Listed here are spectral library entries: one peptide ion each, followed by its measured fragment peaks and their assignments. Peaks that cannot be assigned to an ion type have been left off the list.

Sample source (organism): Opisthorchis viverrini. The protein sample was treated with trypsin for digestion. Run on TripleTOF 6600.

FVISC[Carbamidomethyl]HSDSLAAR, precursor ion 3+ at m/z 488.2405
(110.069 | 3) [H immonium]  (120.082 | 22) [F immonium]  (219.150 | 40) [a2+]
(247.148 | 33) [b2+]  (360.234 | 5) [b3+]  (482.235 | 6) [precursor-H2O+++]
(508.740 | 12) [y9++]  (517.308 | 7) [y5+]  (608.768 | 16) [y11++]
(632.346 | 14) [y6+]  (719.342 | 10) [y7+]  (856.427 | 4) [y8+]
(1103.489 | 5) [y10+]  (1198.568 | 8) [y11-H2O+]  (1216.579 | 100) [y11+]
(1315.630 | 26) [y12+]
Confidence: almost certain, 99%

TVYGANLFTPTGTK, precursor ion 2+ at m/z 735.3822
(136.077 | 20) [Y immonium]  (173.128 | 59) [a2+]  (201.124 | 56) [b2+]
(406.170 | 10) [internal YGAN]  (503.298 | 50) [y5+]  (604.326 | 51) [y6+]
(606.278 | 10) [b6+]  (635.330 | 40) [y12++]  (701.350 | 16) [b7-H2O+]
(719.379 | 10) [b7+]  (726.402 | 10) [precursor-H2O++]  (751.395 | 100) [y7+]
(864.474 | 16) [y8+]  (978.516 | 51) [y9+]  (1049.569 | 25) [y10+]
(1106.590 | 45) [y11+]  (1252.611 | 19) [y12-NH3+]  (1269.670 | 55) [y12+]
Confidence: almost certain, 99%

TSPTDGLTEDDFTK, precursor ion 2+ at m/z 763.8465
(147.113 | 9) [y1+]  (189.089 | 31) [b2+]  (199.109 | 27) [internal PT]
(371.158 | 9) [internal PTDG]  (395.231 | 9) [y3+]  (461.155 | 10) [internal TEDD]
(502.214 | 17) [b5+]  (510.272 | 22) [y4+]  (669.818 | 100) [y12++]
(672.313 | 13) [b7+]  (713.318 | 20) [y13++]  (755.340 | 18) [precursor-NH3++]
(855.378 | 23) [y7+]  (1025.495 | 31) [y9+]  (1140.526 | 27) [y10+]
(1223.533 | 13) [y11-H2O+]  (1241.549 | 47) [y11+]  (1320.556 | 41) [y12-H2O+]
(1338.589 | 40) [y12+]
Confidence: almost certain, 99%